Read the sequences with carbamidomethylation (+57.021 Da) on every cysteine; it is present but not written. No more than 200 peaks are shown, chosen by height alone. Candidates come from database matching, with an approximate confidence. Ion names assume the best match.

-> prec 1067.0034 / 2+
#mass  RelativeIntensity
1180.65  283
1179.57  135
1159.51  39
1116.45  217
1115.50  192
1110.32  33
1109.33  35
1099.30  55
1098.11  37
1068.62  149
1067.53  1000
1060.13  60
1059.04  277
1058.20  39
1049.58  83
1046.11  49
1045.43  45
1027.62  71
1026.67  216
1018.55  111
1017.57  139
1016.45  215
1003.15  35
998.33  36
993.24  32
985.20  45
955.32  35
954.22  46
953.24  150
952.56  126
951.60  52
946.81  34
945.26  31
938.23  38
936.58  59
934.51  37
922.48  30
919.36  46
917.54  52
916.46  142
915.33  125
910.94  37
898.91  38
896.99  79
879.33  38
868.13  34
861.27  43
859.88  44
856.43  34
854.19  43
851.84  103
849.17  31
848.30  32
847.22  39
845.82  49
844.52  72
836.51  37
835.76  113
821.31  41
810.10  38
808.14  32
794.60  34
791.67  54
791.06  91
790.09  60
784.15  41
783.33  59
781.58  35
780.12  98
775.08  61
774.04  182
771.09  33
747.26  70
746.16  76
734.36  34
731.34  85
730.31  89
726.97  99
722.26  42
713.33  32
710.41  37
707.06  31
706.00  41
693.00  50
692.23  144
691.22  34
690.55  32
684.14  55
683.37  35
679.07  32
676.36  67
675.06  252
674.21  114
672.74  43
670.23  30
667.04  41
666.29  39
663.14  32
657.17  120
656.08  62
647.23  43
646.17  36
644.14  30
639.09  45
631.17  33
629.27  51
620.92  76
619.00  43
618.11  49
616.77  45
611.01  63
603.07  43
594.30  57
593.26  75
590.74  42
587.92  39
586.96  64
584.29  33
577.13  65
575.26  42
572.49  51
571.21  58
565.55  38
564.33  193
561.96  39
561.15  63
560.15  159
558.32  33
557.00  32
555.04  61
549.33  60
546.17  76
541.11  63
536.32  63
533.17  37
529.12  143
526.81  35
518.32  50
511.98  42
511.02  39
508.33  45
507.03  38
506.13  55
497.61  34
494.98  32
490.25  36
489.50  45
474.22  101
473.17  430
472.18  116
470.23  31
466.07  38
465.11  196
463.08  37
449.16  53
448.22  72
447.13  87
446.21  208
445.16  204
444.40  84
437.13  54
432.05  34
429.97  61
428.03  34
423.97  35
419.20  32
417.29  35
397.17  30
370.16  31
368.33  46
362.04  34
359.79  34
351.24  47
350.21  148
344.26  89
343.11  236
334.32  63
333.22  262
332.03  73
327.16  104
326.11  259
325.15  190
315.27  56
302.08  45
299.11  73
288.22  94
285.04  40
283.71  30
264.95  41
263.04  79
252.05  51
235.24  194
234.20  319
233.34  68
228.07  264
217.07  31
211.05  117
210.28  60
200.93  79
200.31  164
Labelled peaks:
234.20 y2
333.22 y3
446.21 y4
593.26 y5
730.31 y6
915.33 y8
1016.45 y9
1179.57 y10
228.07 b2
343.11 b3
577.13 b5
692.23 b6
217.07 y2-17
575.26 y5-18
713.33 y6-17
211.05 b2-17
325.15 b3-18
326.11 b3-17
472.18 b4-18
473.17 b4-17
560.15 b5-17
674.21 b6-18
474.22 b4-17+i
561.15 b5-17+i
1017.57 y9+i
Candidate: QVDFSDVYYTANHM[Oxidation]IVSK, 99%
Formula: C95H141N23O31S
Calculated mass: 2131.9885 Da
Precursor error: +1.8 ppm
Explained intensity: 24%
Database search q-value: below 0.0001
Order not shown by the fragments: Q1-V2, F4-S5, V7-Y8, A11-N12, S17-K18

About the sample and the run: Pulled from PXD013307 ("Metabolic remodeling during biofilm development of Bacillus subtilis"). Organism(s): Bacillus subtilis subsp. subtilis NCIB 3610 = ATCC 6051 = DSM 10. Sample conditions: strain: NCIB 3610; material: pellicle biofilm cells; time: 28 h. The digest was prepared with trypsin. Acquired with HCD fragmentation. Fragments were measured at unit resolution, so match them within 0.5 m/z.